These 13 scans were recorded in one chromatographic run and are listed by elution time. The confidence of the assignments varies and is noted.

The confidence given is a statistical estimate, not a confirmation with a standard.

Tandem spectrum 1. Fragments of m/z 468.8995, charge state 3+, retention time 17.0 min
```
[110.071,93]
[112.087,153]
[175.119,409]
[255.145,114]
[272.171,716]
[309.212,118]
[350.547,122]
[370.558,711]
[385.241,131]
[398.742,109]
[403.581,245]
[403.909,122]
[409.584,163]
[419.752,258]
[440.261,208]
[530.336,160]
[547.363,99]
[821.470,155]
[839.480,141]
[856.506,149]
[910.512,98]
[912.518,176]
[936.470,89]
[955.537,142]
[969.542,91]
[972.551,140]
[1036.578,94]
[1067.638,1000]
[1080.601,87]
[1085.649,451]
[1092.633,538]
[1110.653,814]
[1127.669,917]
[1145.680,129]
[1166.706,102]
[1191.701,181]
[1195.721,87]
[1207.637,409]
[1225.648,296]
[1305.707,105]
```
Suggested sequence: (tmtpro)-RRS(ph)T(ph)PAPR [98%]
Mass error: +0.4 ppm
Source protein: E3 ubiquitin-protein ligase UBR5 (Ubr5, Q80TP3)
Precursor neutral mass: 1403.677 Da
Assignments:
```
[110.071,93] ?
[112.087,153] immonium R-NH3
[175.119,409] y1
[255.145,114] y2-NH3
[272.171,716] y2
[309.212,118] b2++
[350.547,122] ?
[370.558,711] ?
[385.241,131] ?
[398.742,109] ?
[403.581,245] ?
[403.909,122] ?
[409.584,163] ?
[419.752,258] ?
[440.261,208] y4
[530.336,160] ?
[547.363,99] ?
[821.470,155] ?
[839.480,141] ?
[856.506,149] ?
[910.512,98] ?
[912.518,176] ?
[936.470,89] ?
[955.537,142] ?
[969.542,91] ?
[972.551,140] ?
[1036.578,94] ?
[1067.638,1000] ?
[1080.601,87] ?
[1085.649,451] ?
[1092.633,538] ?
[1110.653,814] ?
[1127.669,917] ?
[1145.680,129] ?
[1166.706,102] ?
[1191.701,181] ?
[1195.721,87] ?
[1207.637,409] ?
[1225.648,296] ?
[1305.707,105] ?
```

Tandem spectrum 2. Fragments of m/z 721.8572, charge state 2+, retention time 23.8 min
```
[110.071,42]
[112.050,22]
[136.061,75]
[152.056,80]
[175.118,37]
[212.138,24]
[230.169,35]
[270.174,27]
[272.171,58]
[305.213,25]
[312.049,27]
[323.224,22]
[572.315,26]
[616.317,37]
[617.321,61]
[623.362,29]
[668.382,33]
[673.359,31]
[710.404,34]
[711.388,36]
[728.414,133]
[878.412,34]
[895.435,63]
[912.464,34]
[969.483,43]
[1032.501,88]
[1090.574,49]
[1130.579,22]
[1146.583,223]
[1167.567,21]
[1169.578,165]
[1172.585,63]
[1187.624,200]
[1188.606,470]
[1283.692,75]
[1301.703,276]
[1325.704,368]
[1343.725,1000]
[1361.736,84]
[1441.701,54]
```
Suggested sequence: (tmtpro)-AGS(ph)DAAASRPR [90%]
Mass error: -0.1 ppm
Source protein: Large ribosomal subunit protein eL6 (Rpl6, P47911)
Precursor neutral mass: 1441.700 Da
Assignments:
```
[110.071,42] ?
[112.050,22] ?
[136.061,75] ?
[152.056,80] ?
[175.118,37] y1
[212.138,24] ?
[230.169,35] ?
[270.174,27] ?
[272.171,58] y2
[305.213,25] whole tag
[312.049,27] ?
[323.224,22] ?
[572.315,26] ?
[616.317,37] ?
[617.321,61] b4-H3PO4
[623.362,29] ?
[668.382,33] ?
[673.359,31] ?
[710.404,34] y7-H2O
[711.388,36] y7-NH3
[728.414,133] y7
[878.412,34] ?
[895.435,63] ?
[912.464,34] y9-H3PO4
[969.483,43] y10-H3PO4
[1032.501,88] ?
[1090.574,49] ?
[1130.579,22] ?
[1146.583,223] ?
[1167.567,21] ?
[1169.578,165] ?
[1172.585,63] ?
[1187.624,200] ?
[1188.606,470] ?
[1283.692,75] ?
[1301.703,276] ?
[1325.704,368] ?
[1343.725,1000] ?
[1361.736,84] ?
[1441.701,54] ?
```

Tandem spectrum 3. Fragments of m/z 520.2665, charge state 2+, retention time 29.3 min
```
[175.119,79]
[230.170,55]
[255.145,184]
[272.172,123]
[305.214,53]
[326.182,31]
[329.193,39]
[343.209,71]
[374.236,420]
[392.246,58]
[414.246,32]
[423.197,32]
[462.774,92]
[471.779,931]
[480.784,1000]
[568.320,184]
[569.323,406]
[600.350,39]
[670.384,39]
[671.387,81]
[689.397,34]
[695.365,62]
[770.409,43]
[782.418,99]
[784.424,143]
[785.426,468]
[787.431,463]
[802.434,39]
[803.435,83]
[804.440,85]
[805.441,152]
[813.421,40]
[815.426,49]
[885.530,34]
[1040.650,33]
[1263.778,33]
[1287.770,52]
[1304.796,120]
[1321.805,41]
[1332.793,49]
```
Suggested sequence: (tmtpro)-S(ph)PGAAPR [90%]
Mass error: +0.0 ppm
Source protein: Intron Large complex component GCFC2 (Gcfc2, Q8BKT3)
Precursor neutral mass: 1038.518 Da
Assignments:
```
[175.119,79] y1
[230.170,55] ?
[255.145,184] y2-NH3
[272.172,123] y2
[305.214,53] whole tag
[326.182,31] y3-NH3
[329.193,39] ?
[343.209,71] y3
[374.236,420] ?
[392.246,58] ?
[414.246,32] y4
[423.197,32] ?
[462.774,92] ?
[471.779,931] ?
[480.784,1000] ?
[568.320,184] y6
[569.323,406] ?
[600.350,39] ?
[670.384,39] b5-H3PO4
[671.387,81] ?
[689.397,34] ?
[695.365,62] ?
[770.409,43] ?
[782.418,99] ?
[784.424,143] ?
[785.426,468] ?
[787.431,463] ?
[802.434,39] ?
[803.435,83] ?
[804.440,85] ?
[805.441,152] ?
[813.421,40] ?
[815.426,49] ?
[885.530,34] ?
[1040.650,33] ?
[1263.778,33] ?
[1287.770,52] ?
[1304.796,120] ?
[1321.805,41] ?
[1332.793,49] ?
```

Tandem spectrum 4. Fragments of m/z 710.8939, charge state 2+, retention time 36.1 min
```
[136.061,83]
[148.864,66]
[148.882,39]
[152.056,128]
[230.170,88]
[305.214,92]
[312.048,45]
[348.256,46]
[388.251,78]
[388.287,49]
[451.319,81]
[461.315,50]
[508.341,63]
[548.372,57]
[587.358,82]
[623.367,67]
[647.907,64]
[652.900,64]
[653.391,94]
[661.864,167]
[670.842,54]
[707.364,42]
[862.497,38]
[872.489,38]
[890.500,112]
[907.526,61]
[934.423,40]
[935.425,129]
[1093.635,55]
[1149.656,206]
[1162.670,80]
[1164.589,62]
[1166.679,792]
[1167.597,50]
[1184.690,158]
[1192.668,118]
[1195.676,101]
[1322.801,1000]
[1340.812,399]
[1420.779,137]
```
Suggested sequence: (tmtpro)-RGS(ph)VGEK(tmtpro) [90%]
Mass error: +0.0 ppm
Source protein: Rab11 family-interacting protein 5 (Rab11fip5, Q8R361)
Precursor neutral mass: 1419.773 Da
Assignments:
```
[136.061,83] ?
[148.864,66] ?
[148.882,39] ?
[152.056,128] ?
[230.170,88] ?
[305.214,92] whole tag
[312.048,45] ?
[348.256,46] ?
[388.251,78] ?
[388.287,49] ?
[451.319,81] y1
[461.315,50] b1
[508.341,63] ?
[548.372,57] ?
[587.358,82] b3-H3PO4
[623.367,67] ?
[647.907,64] ?
[652.900,64] ?
[653.391,94] ?
[661.864,167] ?
[670.842,54] ?
[707.364,42] ?
[862.497,38] y6-H3PO4
[872.489,38] b6-H3PO4
[890.500,112] ?
[907.526,61] ?
[934.423,40] ?
[935.425,129] ?
[1093.635,55] ?
[1149.656,206] ?
[1162.670,80] ?
[1164.589,62] ?
[1166.679,792] ?
[1167.597,50] ?
[1184.690,158] ?
[1192.668,118] ?
[1195.676,101] ?
[1322.801,1000] ?
[1340.812,399] ?
[1420.779,137] p
```

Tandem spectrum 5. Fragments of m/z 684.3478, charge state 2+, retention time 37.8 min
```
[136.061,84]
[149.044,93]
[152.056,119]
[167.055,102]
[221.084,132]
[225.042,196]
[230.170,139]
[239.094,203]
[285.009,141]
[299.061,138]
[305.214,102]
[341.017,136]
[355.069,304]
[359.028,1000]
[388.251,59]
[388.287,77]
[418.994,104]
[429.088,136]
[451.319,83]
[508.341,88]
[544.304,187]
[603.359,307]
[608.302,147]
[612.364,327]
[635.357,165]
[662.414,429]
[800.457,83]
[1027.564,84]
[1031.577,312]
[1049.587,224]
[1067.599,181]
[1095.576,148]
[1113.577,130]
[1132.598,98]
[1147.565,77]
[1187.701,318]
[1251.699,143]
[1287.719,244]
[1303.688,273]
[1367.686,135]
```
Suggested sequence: (tmtpro)-M(ox)SS(ph)PGGK(tmtpro) [80%]; (tmtpro)-M(ox)S(ph)SPGGK(tmtpro) [10%]
Source protein: Ras association (RalGDS/AF-6) and pleckstrin homology domains 1 (Raph1, F2Z3U3)
Precursor neutral mass: 1366.681 Da
Assignments for the leading candidate:
```
[136.061,84] ?
[149.044,93] ?
[152.056,119] ?
[167.055,102] ?
[221.084,132] ?
[225.042,196] ?
[230.170,139] ?
[239.094,203] ?
[285.009,141] ?
[299.061,138] ?
[305.214,102] whole tag
[341.017,136] ?
[355.069,304] ?
[359.028,1000] ?
[388.251,59] ?
[388.287,77] ?
[418.994,104] ?
[429.088,136] ?
[451.319,83] y1
[508.341,88] y2
[544.304,187] ?
[603.359,307] ?
[608.302,147] b3-H3PO4
[612.364,327] ?
[635.357,165] p-H3PO4++
[662.414,429] y4
[800.457,83] ?
[1027.564,84] ?
[1031.577,312] ?
[1049.587,224] ?
[1067.599,181] ?
[1095.576,148] ?
[1113.577,130] ?
[1132.598,98] ?
[1147.565,77] ?
[1187.701,318] ?
[1251.699,143] ?
[1287.719,244] ?
[1303.688,273] ?
[1367.686,135] p
```

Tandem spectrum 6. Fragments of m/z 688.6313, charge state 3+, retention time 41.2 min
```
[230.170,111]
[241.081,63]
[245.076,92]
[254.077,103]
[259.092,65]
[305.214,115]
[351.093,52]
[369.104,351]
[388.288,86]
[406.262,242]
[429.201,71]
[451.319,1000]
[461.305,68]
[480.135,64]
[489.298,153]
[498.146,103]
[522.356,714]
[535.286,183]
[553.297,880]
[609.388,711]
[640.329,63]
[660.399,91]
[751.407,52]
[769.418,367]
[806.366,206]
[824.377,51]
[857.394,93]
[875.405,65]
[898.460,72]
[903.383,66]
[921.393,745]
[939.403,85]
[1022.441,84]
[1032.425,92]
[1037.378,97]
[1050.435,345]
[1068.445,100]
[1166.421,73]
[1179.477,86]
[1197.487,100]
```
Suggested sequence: (tmtpro)-TM(ox)SS(ph)DDEEC(cam)SAK(tmtpro) [95%]
Mass error: -0.0 ppm
Source protein: Integrator complex subunit 10 (Ints10, Q8K2A7)
Precursor neutral mass: 2062.872 Da
Assignments:
```
[230.170,111] ?
[241.081,63] internal EE-H2O
[245.076,92] internal DE
[254.077,103] ?
[259.092,65] internal EE
[305.214,115] whole tag
[351.093,52] ?
[369.104,351] ?
[388.288,86] ?
[406.262,242] b1
[429.201,71] ?
[451.319,1000] y1
[461.305,68] ?
[480.135,64] ?
[489.298,153] b2-CH4SO
[498.146,103] ?
[522.356,714] y2
[535.286,183] b2-H2O
[553.297,880] b2
[609.388,711] y3
[640.329,63] b3
[660.399,91] ?
[751.407,52] y4-H2O
[769.418,367] y4
[806.366,206] ?
[824.377,51] b5-H3PO4
[857.394,93] ?
[875.405,65] ?
[898.460,72] y5
[903.383,66] ?
[921.393,745] ?
[939.403,85] b6-H3PO4
[1022.441,84] ?
[1032.425,92] ?
[1037.378,97] b6
[1050.435,345] ?
[1068.445,100] b7-H3PO4
[1166.421,73] b7
[1179.477,86] ?
[1197.487,100] b8-H3PO4
```

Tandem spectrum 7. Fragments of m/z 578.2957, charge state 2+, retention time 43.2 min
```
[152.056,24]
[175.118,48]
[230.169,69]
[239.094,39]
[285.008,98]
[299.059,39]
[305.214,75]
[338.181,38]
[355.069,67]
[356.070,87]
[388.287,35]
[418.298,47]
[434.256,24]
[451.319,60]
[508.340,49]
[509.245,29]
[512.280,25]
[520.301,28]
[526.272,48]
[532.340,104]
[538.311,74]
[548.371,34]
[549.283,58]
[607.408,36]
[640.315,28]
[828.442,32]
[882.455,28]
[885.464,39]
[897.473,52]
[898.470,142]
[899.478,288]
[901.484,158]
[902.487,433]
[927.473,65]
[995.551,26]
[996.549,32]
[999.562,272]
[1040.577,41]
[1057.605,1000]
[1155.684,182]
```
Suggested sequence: (tmtpro)-LNPNAS(ph)R [90%]
Mass error: -0.1 ppm
Source protein: RNA-binding protein NOB1 (Nob1, Q8BW10)
Precursor neutral mass: 1154.577 Da
Assignments:
```
[152.056,24] ?
[175.118,48] y1
[230.169,69] ?
[239.094,39] ?
[285.008,98] ?
[299.059,39] ?
[305.214,75] whole tag
[338.181,38] ?
[355.069,67] ?
[356.070,87] ?
[388.287,35] ?
[418.298,47] b1
[434.256,24] ?
[451.319,60] ?
[508.340,49] ?
[509.245,29] ?
[512.280,25] ?
[520.301,28] ?
[526.272,48] y5-H3PO4
[532.340,104] b2
[538.311,74] ?
[548.371,34] ?
[549.283,58] ?
[607.408,36] ?
[640.315,28] y6-H3PO4
[828.442,32] ?
[882.455,28] ?
[885.464,39] ?
[897.473,52] ?
[898.470,142] ?
[899.478,288] ?
[901.484,158] ?
[902.487,433] ?
[927.473,65] ?
[995.551,26] ?
[996.549,32] ?
[999.562,272] ?
[1040.577,41] ?
[1057.605,1000] ?
[1155.684,182] ?
```

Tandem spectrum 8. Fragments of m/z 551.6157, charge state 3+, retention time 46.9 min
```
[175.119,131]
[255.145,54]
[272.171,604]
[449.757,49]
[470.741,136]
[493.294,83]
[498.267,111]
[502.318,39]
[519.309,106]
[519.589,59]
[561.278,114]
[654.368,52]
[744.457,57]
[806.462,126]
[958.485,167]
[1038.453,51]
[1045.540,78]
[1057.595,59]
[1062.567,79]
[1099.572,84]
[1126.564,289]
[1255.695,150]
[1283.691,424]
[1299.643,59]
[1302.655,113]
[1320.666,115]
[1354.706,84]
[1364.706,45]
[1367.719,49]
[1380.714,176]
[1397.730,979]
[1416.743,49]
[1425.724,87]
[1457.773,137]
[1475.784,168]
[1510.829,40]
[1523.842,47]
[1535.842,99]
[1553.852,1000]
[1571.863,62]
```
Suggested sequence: (tmtpro)-STPS(ph)LERPEPR [90%]; (tmtpro)-ST(ph)PSLERPEPR [5%]
Mass error: -0.2 ppm
Source protein: IQ motif and SEC7 domain-containing protein 1 (Iqsec1, Q8R0S2)
Precursor neutral mass: 1651.825 Da
Assignments for the leading candidate:
```
[175.119,131] y1
[255.145,54] y2-NH3
[272.171,604] y2
[449.757,49] ?
[470.741,136] ?
[493.294,83] b2
[498.267,111] y4
[502.318,39] ?
[519.309,106] ?
[519.589,59] ?
[561.278,114] ?
[654.368,52] y5
[744.457,57] ?
[806.462,126] ?
[958.485,167] ?
[1038.453,51] ?
[1045.540,78] ?
[1057.595,59] b7-H3PO4
[1062.567,79] y9-H3PO4
[1099.572,84] ?
[1126.564,289] ?
[1255.695,150] ?
[1283.691,424] b9-H3PO4
[1299.643,59] ?
[1302.655,113] ?
[1320.666,115] ?
[1354.706,84] ?
[1364.706,45] ?
[1367.719,49] ?
[1380.714,176] ?
[1397.730,979] ?
[1416.743,49] ?
[1425.724,87] ?
[1457.773,137] ?
[1475.784,168] ?
[1510.829,40] ?
[1523.842,47] ?
[1535.842,99] ?
[1553.852,1000] ?
[1571.863,62] ?
```

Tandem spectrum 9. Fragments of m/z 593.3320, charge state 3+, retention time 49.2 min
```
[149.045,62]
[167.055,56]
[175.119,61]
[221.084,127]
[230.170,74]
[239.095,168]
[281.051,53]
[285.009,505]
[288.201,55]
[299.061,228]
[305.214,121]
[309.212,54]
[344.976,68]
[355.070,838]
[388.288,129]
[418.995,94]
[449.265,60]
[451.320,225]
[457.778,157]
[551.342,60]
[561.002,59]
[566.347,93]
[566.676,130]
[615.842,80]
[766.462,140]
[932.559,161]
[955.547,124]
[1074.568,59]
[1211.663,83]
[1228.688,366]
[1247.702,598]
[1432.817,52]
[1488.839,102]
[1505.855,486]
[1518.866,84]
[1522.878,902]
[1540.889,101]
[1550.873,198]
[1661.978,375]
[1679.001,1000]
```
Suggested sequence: (tmtpro)-RRS(ph)LDSLDK(tmtpro) [55%]; (tmtpro)-RRS(ph)LDSIDK(tmtpro) [35%]
Precursor neutral mass: 1776.974 Da
Assignments for the leading candidate:
```
[149.045,62] ?
[167.055,56] ?
[175.119,61] ?
[221.084,127] ?
[230.170,74] ?
[239.095,168] ?
[281.051,53] ?
[285.009,505] ?
[288.201,55] ?
[299.061,228] ?
[305.214,121] whole tag
[309.212,54] b2++
[344.976,68] ?
[355.070,838] ?
[388.288,129] ?
[418.995,94] ?
[449.265,60] ?
[451.320,225] y1
[457.778,157] b5-H3PO4++
[551.342,60] ?
[561.002,59] ?
[566.347,93] y2
[566.676,130] ?
[615.842,80] ?
[766.462,140] y4
[932.559,161] ?
[955.547,124] ?
[1074.568,59] ?
[1211.663,83] ?
[1228.688,366] ?
[1247.702,598] ?
[1432.817,52] ?
[1488.839,102] ?
[1505.855,486] ?
[1518.866,84] ?
[1522.878,902] ?
[1540.889,101] ?
[1550.873,198] ?
[1661.978,375] ?
[1679.001,1000] ?
```

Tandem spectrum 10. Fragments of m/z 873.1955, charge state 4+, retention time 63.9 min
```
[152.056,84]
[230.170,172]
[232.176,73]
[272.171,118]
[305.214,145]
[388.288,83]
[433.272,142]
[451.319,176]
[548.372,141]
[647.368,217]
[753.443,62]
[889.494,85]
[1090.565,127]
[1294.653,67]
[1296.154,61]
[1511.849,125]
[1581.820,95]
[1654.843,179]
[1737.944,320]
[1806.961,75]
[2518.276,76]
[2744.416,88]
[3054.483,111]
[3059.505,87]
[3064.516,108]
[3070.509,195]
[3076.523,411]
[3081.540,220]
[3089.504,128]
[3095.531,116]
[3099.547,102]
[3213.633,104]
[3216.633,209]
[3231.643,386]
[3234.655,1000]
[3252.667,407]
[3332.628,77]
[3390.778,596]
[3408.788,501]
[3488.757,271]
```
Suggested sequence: (tmtpro)-QVDLESNPQNRS(ph)PESRPGVVYSNTK(tmtpro) [85%]
Mass error: -0.5 ppm
Source protein: Probable helicase with zinc finger domain (Helz, Q6DFV5)
Precursor neutral mass: 3488.753 Da
Assignments:
```
[152.056,84] ?
[230.170,172] ?
[232.176,73] ?
[272.171,118] ?
[305.214,145] whole tag
[388.288,83] ?
[433.272,142] b1
[451.319,176] y1
[548.372,141] ?
[647.368,217] b3
[753.443,62] y4
[889.494,85] b5
[1090.565,127] b7
[1294.653,67] ?
[1296.154,61] ?
[1511.849,125] y11
[1581.820,95] ?
[1654.843,179] b12-H3PO4
[1737.944,320] y13
[1806.961,75] y14-H3PO4
[2518.276,76] ?
[2744.416,88] ?
[3054.483,111] ?
[3059.505,87] ?
[3064.516,108] ?
[3070.509,195] ?
[3076.523,411] ?
[3081.540,220] ?
[3089.504,128] ?
[3095.531,116] ?
[3099.547,102] ?
[3213.633,104] ?
[3216.633,209] ?
[3231.643,386] ?
[3234.655,1000] ?
[3252.667,407] ?
[3332.628,77] ?
[3390.778,596] ?
[3408.788,501] ?
[3488.757,271] ?
```

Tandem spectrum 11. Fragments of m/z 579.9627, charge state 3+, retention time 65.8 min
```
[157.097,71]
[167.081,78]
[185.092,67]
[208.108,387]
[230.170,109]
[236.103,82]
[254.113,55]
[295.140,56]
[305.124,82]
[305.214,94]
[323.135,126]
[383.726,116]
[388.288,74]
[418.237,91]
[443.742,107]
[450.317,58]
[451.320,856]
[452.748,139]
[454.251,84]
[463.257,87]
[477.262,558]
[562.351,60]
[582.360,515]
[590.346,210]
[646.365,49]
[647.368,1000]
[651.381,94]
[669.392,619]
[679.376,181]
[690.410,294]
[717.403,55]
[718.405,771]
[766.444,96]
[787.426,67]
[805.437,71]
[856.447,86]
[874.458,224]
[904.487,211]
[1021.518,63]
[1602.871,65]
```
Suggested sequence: (tmtpro)-GDLGASS(ph)PSMK(tmtpro) [99%]
Mass error: -0.2 ppm
Source protein: AHNAK nucleoprotein (Ahnak, E9Q616)
Precursor neutral mass: 1736.866 Da
Assignments:
```
[157.097,71] internal PS-CO
[167.081,78] internal PS-H2O
[185.092,67] internal PS
[208.108,387] ?
[230.170,109] ?
[236.103,82] ?
[254.113,55] ?
[295.140,56] ?
[305.124,82] ?
[305.214,94] whole tag
[323.135,126] ?
[383.726,116] y4++
[388.288,74] ?
[418.237,91] y5-H3PO4++
[443.742,107] ?
[450.317,58] ?
[451.320,856] y1
[452.748,139] ?
[454.251,84] ?
[463.257,87] ?
[477.262,558] b2
[562.351,60] a3
[582.360,515] y2
[590.346,210] b3
[646.365,49] ?
[647.368,1000] b4
[651.381,94] y3-H2O
[669.392,619] y3
[679.376,181] ?
[690.410,294] a5
[717.403,55] ?
[718.405,771] b5
[766.444,96] y4
[787.426,67] b6-H2O
[805.437,71] b6
[856.447,86] ?
[874.458,224] b7-H3PO4
[904.487,211] ?
[1021.518,63] ?
[1602.871,65] ?
```

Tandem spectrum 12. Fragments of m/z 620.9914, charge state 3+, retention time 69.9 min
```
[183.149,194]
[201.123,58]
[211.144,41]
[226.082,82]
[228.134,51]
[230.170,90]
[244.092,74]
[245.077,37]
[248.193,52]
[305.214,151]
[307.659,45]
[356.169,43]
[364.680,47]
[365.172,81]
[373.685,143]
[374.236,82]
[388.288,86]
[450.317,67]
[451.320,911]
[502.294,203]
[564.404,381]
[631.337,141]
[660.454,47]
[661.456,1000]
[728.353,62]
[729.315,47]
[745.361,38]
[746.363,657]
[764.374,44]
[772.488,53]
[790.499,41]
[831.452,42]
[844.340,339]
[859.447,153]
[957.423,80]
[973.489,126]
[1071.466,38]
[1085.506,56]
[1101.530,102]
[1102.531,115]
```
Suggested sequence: (tmtpro)-S(ph)QEDLNEPIK(tmtpro) [99%]
Mass error: -0.2 ppm
Source protein: CLIP-associating protein 1 (Clasp1, Q80TV8)
Precursor neutral mass: 1859.952 Da
Assignments:
```
[183.149,194] internal PI-CO
[201.123,58] ?
[211.144,41] internal PI
[226.082,82] internal NE-H2O
[228.134,51] internal LN
[230.170,90] ?
[244.092,74] internal NE
[245.077,37] internal ED
[248.193,52] ?
[305.214,151] whole tag
[307.659,45] ?
[356.169,43] ?
[364.680,47] ?
[365.172,81] ?
[373.685,143] ?
[374.236,82] ?
[388.288,86] ?
[450.317,67] ?
[451.320,911] y1
[502.294,203] b2-H3PO4
[564.404,381] y2
[631.337,141] b3-H3PO4
[660.454,47] ?
[661.456,1000] y3
[728.353,62] ?
[729.315,47] b3
[745.361,38] ?
[746.363,657] b4-H3PO4
[764.374,44] ?
[772.488,53] y4-H2O
[790.499,41] y4
[831.452,42] ?
[844.340,339] b4
[859.447,153] b5-H3PO4
[957.423,80] b5
[973.489,126] b6-H3PO4
[1071.466,38] b6
[1085.506,56] ?
[1101.530,102] ?
[1102.531,115] b7-H3PO4
```

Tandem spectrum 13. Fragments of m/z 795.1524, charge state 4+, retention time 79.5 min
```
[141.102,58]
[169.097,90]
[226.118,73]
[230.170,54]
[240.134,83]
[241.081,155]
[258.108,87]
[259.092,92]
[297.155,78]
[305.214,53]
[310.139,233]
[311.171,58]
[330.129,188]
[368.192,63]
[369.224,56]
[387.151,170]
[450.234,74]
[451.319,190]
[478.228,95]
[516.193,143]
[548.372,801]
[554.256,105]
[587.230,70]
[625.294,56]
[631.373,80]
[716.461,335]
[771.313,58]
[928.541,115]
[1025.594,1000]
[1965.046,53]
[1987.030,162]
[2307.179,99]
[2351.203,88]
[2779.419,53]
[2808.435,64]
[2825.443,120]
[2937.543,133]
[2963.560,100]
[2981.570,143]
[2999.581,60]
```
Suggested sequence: (ac)-SEAGEATTGGTTLPQAAADAPAAAPPDPAPK(tmtpro) [90%]
Mass error: +0.2 ppm
Source protein: Y-box-binding protein 3 (Ybx3, Q9JKB3)
Precursor neutral mass: 3176.580 Da
Assignments:
```
[141.102,58] internal AP-CO
[169.097,90] internal AP
[226.118,73] internal PQ
[230.170,54] ?
[240.134,83] internal APA
[241.081,155] b2-H2O
[258.108,87] internal EAG
[259.092,92] b2
[297.155,78] internal PQA
[305.214,53] whole tag
[310.139,233] internal PPD
[311.171,58] internal APAA
[330.129,188] b3
[368.192,63] internal PQAA
[369.224,56] ?
[387.151,170] b4
[450.234,74] ?
[451.319,190] y1
[478.228,95] internal PPDPA
[516.193,143] b5
[548.372,801] y2
[554.256,105] internal PQAAAD
[587.230,70] b6
[625.294,56] ?
[631.373,80] ?
[716.461,335] y4
[771.313,58] b8-H2O
[928.541,115] y6
[1025.594,1000] y7
[1965.046,53] ?
[1987.030,162] ?
[2307.179,99] ?
[2351.203,88] ?
[2779.419,53] ?
[2808.435,64] ?
[2825.443,120] ?
[2937.543,133] ?
[2963.560,100] ?
[2981.570,143] ?
[2999.581,60] ?
```

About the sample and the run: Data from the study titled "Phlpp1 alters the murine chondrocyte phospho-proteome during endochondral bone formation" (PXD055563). Sampled organism(s): Mus musculus. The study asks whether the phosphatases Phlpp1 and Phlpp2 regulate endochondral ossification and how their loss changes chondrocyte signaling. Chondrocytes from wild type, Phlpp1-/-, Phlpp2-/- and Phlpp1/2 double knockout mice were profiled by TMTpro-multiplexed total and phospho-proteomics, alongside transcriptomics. Sample conditions: material: chondrocytes; extract: phosphopeptide enriched (Fe-NTA); fraction: 08. Digested with trypsin. The experiment used Orbitrap Fusion Lumos as its mass spectrometer.